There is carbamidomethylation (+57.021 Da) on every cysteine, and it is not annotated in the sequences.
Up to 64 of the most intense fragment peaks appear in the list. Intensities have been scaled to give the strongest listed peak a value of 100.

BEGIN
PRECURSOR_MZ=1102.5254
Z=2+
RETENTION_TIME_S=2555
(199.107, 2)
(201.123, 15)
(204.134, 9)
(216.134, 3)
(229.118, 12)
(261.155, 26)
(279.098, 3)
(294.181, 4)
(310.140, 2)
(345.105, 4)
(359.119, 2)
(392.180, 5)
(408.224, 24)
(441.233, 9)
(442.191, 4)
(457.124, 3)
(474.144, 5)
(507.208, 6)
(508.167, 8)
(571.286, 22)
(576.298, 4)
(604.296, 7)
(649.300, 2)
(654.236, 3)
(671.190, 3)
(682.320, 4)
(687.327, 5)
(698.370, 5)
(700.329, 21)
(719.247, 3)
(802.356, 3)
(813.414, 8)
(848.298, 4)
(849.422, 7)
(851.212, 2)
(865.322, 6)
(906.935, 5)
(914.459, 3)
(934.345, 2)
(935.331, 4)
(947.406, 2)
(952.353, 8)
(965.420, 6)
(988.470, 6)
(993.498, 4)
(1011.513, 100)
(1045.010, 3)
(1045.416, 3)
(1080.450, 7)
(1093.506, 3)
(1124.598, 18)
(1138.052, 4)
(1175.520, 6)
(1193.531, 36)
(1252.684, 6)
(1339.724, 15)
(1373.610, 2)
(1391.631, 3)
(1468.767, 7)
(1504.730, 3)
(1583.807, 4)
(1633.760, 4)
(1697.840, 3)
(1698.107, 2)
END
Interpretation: DLYDNDESKIPTIEYFGGK (99%)
PTMs: none | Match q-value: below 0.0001 | Protein: Fatty acid synthase subunit beta (CTHT_0037750, G0S867) | Residues: 1102-1120 | Species: Chaetomium thermophilum | Precursor neutral mass: 2203.036 Da | Residues the ladder does not order: G18-K19
Annotated peaks: 199.107 is int PT, 201.123 is a2, 204.134 is y2, 216.134 is int SK, 229.118 is b2, 261.155 is y3, 279.098 is int YD, 345.105 is int DND, 359.119 is int NDE, 392.180 is b3, 408.224 is y4, 441.233 is int PTIE, 474.144 is int DNDE, 507.208 is b4, 508.167 is int YDND, 571.286 is y5, 604.296 is int PTIEY, 682.320 is y6-18, 700.329 is y6, 719.247 is b6-17, 813.414 is y7, 848.298 is b7-17, 849.422 is y15^2+, 865.322 is b7, 906.935 is y16^2+, 914.459 is y8, 934.345 is b8-18, 935.331 is b8-17, 952.353 is b8, 988.470 is y17^2+, 993.498 is y9-18, 1011.513 is y9, 1045.010 is y18^2+, 1080.450 is b9, 1124.598 is y10, 1175.520 is b10-18, 1193.531 is b10, 1252.684 is y11, 1339.724 is y12, 1373.610 is b12-18, 1391.631 is b12, 1468.767 is y13, 1583.807 is y14, 1633.760 is b14, 1697.840 is y15

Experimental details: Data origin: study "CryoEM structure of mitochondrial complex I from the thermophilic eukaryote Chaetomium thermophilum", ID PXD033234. The sample was obtained from Thermochaetoides thermophila. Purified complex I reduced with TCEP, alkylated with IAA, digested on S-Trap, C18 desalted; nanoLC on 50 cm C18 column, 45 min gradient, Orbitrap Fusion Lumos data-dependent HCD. The sample: material: purified mitochondrial complex I. Proteolysis: trypsin. The instrument in this experiment was Orbitrap Fusion Lumos; ions were fragmented by HCD.